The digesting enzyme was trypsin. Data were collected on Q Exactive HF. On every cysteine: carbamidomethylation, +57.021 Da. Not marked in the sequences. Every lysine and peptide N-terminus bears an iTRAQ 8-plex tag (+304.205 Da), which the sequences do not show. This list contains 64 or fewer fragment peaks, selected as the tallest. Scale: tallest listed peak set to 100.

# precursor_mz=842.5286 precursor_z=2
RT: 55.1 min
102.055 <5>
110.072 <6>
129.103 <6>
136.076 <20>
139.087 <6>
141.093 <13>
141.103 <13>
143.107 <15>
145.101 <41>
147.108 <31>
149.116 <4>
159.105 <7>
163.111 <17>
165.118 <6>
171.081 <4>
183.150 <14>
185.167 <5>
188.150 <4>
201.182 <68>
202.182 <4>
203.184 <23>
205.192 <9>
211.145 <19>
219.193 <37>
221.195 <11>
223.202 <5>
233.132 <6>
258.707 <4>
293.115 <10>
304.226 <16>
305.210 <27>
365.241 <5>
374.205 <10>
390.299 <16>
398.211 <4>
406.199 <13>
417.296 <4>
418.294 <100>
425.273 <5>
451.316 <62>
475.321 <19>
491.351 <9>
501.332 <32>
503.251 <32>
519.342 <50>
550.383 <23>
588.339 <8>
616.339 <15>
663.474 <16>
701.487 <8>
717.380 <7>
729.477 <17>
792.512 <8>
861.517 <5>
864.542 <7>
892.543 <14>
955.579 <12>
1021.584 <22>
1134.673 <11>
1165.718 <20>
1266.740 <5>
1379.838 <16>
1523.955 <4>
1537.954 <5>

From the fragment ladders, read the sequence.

Charge 2+ and m/z 842.5286 put the neutral mass of the precursor at 1683.043 Da.

The y ions, taken from the C-terminus, build up from water plus a proton (19.018):
y1 451.316: +432.298 = K(+304.21)
y2 550.383: +99.067 = V
y3 663.474: +113.091 = L/I
y4 792.512: +129.038 = E
y5 955.579: +163.067 = Y
y7 1165.718: +210.139 = a gap that may be L/I + P (this step gives no order)
MH+ minus the last y ion: 518.33 = a gap that may be L/I + T, after taking off the terminal +304.21 (this step gives no order)

b ions: N-terminus first, starting mass one proton (1.007):
b1 418.294: +417.287 = L/I with the terminal +304.21
b2 519.342: +101.048 = T
b4 729.477: +210.135 = a gap that may be L/I + P (this step gives no order)
b5 892.543: +163.066 = Y
b6 1021.584: +129.041 = E
b7 1134.673: +113.089 = L/I
Last b ion to MH+ minus water: 531.37 = a gap that may be K(+304.21) + V (this step gives no order)

The steps fix LT(210.135 Da)YELVK, where a mass stands for residues that they leave open. Mass does not tell L from I, so L stands for either.

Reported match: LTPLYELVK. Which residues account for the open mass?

Gap 210.135 -> PL (210.137)
Calculated mass 1683.043 Da; observed 1683.043 Da.

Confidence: near certain, 99%
Fragment assignments:
imm E 102.06
imm Y 136.08
int PL-28 183.15
int PL 211.15
int YE 293.12
tag ion 305.21
int PLY 374.21
a1 390.30
int LYE 406.20
b1 418.29
y1 451.32
a2 491.35
b2-18 501.33
int PLYE 503.25
b2 519.34
y2 550.38
y3 663.47
a4 701.49
b4 729.48
y4 792.51
a5 864.54
b5 892.54
y5 955.58
b6 1021.58
b7 1134.67
y7 1165.72
y8 1266.74